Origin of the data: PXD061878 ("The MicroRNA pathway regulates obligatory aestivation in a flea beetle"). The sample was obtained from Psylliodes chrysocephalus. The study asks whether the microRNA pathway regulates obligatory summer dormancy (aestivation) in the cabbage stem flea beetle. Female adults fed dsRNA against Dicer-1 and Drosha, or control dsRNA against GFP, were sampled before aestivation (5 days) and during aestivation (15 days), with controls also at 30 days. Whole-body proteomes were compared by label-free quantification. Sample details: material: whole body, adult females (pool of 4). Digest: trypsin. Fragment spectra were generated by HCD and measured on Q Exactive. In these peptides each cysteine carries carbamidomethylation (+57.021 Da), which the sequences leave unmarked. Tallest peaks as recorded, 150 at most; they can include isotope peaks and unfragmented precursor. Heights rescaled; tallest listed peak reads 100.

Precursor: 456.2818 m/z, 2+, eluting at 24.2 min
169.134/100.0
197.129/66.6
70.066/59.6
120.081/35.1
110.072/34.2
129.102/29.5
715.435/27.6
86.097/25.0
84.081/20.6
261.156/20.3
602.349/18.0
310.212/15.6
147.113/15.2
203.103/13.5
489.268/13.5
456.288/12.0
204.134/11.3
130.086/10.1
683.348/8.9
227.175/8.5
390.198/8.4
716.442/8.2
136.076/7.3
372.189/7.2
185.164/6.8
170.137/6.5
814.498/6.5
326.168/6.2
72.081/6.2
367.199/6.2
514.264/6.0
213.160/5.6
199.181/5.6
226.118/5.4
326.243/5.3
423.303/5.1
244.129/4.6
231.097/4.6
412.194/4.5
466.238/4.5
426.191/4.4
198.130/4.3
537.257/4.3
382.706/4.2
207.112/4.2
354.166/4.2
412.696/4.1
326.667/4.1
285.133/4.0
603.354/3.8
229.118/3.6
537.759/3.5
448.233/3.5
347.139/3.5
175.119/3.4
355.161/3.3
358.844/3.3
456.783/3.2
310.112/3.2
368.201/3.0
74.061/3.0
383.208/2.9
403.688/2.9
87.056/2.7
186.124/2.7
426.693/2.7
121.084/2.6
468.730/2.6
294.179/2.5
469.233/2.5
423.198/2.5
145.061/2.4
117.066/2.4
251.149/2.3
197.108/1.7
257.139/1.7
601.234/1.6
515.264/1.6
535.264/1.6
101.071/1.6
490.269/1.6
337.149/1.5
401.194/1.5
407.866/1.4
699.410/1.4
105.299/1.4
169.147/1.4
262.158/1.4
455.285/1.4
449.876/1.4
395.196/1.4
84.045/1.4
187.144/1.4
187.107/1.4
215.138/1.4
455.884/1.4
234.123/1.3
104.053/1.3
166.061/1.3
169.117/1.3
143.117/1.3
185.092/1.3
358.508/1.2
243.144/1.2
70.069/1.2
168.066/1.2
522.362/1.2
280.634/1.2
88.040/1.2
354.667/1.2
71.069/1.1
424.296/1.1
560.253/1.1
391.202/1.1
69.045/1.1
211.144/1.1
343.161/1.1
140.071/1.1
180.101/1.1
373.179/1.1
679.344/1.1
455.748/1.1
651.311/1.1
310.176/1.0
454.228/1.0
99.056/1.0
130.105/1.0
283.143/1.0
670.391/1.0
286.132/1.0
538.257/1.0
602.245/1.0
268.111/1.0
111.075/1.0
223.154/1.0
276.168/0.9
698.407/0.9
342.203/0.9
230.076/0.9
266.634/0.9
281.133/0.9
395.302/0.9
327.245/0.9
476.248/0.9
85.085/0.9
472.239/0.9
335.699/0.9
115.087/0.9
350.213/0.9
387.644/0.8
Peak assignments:
- y1 +K, 147.113
- y2 +N, 261.156
- y3 +E, 390.198
- y4 +V, 489.268
- y5 +I, 602.349
- y6 +I, 715.435
- y7 +V, 814.498
- b2 +PV, 197.129
- b3 +I, 310.212
- b5 +IV, 522.362
- y1-H2O, 129.102
- y1-NH3, 130.086
- y2-H2O, 243.144
- y2-NH3, 244.129
- y3-H2O, 372.189
- y4-NH3, 472.239
- y6-NH3, 698.407
- a2, 169.134
- internal VI-CO, 185.164
- internal II-CO, 199.181
- internal VI, 213.160
- internal II, 227.175
- internal VE, 229.118
- internal VII, 326.243
- internal IVE, 342.203
- internal VEN, 343.161
- internal IIVE, 455.285
- immonium P, 70.066
- immonium V, 72.081
- immonium E-H2O, 84.045
- immonium K-NH3, 84.081
- immonium L/I, 86.097
- immonium N, 87.056
- immonium P iso1, 71.069
- immonium K-NH3 iso1, 85.085
- y1-H2O iso1, 130.105
- a2 iso1, 170.137
- b2 iso1, 198.130
- y2 iso1, 262.158
- internal VII iso1, 327.245
- y3 iso1, 391.202
- y4 iso1, 490.269
- y5 iso1, 603.354
- y6 iso1, 716.442
Peptide call: PVIIVENK, firm, 99%
Formula: C42H74N10O12
Monoisotopic mass: 910.5488 Da
Precursor mass error: +0.3 ppm
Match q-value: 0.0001
Protein: 6-phosphogluconolactonase (PSYICH_LOCUS2358, A0A9P0G4B4)
Location: 2-9
Protein's organism: Psylliodes chrysocephalus